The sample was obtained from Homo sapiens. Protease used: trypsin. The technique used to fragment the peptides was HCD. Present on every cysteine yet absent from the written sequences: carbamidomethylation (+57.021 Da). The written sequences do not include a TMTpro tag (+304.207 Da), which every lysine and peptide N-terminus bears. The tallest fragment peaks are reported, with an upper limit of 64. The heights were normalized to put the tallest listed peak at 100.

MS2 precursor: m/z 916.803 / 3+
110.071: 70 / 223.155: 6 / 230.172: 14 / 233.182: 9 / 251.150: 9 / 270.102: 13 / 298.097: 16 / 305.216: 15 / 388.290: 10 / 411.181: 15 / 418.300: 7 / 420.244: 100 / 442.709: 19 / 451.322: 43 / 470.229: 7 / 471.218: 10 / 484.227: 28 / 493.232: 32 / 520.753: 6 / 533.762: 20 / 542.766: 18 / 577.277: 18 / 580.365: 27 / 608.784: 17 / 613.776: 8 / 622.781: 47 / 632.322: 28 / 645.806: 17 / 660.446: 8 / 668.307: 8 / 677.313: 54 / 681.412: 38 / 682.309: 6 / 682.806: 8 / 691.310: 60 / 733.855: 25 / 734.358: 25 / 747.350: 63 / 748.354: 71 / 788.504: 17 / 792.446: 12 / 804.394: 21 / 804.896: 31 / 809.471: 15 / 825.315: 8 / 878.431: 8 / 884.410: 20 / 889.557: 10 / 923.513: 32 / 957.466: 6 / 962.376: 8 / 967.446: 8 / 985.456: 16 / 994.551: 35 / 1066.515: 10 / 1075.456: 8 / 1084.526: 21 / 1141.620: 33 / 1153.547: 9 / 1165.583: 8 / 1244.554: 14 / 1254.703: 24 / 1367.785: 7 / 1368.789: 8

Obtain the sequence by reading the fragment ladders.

Precursor m/z = 916.803, charge = 3+, neutral mass = 2747.387 Da.

y series, reading in from the C-terminus, initial value water plus a proton (19.018):
y1 451.322: +432.304 = K(+304.21)
y2 580.365: +129.043 = E
y3 681.412: +101.047 = T
y4 809.471: +128.059 = Q
y5 923.513: +114.042 = N
y6 994.551: +71.038 = A
y7 1141.620: +147.069 = F
y8 1254.703: +113.083 = L/I
y9 1367.785: +113.082 = L/I
Taking the last y ion from MH+ leaves 1380.61 = a stretch that the mass alone does not identify

b series, read from the N-terminus, starting from a proton (1.007):
b1 420.244: +419.237 = D with the terminal +304.21
b3 632.322: +212.078 = a gap (could be D + P, in either order)
b4 747.350: +115.028 = D
b5 884.410: +137.060 = H
b6 985.456: +101.046 = T
b7 1084.526: +99.070 = V
b8 1244.554: +160.028 = C(+57.02)

The complement of y 1367.785 lies 137.06 from b 1244.554: H

So far the sequence reads D(212.078 Da)DHTVCHLLFANQTEK, with masses in place of the unread parts. I and L are not distinguished.

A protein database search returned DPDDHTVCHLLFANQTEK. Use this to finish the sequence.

PD weighs 212.080, for the gap of 212.078.
Its calculated mass is 2747.383 Da, and the precursor gives 2747.387.

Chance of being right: 99%
Peak assignments:
420.244  b1
110.071  immonium H
747.350  b4
691.310  b9^2+
622.781  b8^2+
451.322  y1
681.412  y3
994.551  y6
1141.620  y7
493.232  b6^2+
923.513  y5
804.896  b11^2+ isotope
632.322  b3
484.227  b6-H2O^2+
580.365  y2
1254.703  y8
804.394  b11^2+
1084.526  b7
533.762  b7-H2O^2+
884.410  b5
442.709  b5^2+
542.766  b7^2+
985.456  b6
298.097  int(CH)
411.181  int(CHL)
305.216  intact tag
809.471  y4
1244.554  b8
270.102  int(CH-CO)
792.446  y4-NH3
1066.515  b7-H2O
251.150  int(HL)
613.776  b8-H2O^2+
967.446  b6-H2O
1368.789  y9 isotope
682.806  b9-H2O^2+ isotope
1367.785  y9
223.155  int(HL-CO)
682.309  b9-H2O^2+
957.466  a6